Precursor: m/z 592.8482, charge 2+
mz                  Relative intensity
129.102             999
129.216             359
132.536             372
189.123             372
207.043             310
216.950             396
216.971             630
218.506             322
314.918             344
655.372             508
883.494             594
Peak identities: 189.123 y2, 655.372 b7, 883.494 b9
Potential peptides:
1. IKEAGGVVELVA: 0.90
Theoretical neutral mass: 1183.6812 Da | Measured neutral mass: 1183.682 Da

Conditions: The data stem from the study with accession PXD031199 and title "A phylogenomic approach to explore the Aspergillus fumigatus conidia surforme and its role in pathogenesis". Sample details: material: conidial surface peptides (trypsin shaving); medium: potato dextrose agar. Protease: trypsin. What were the spectra measured on? Q Exactive HF.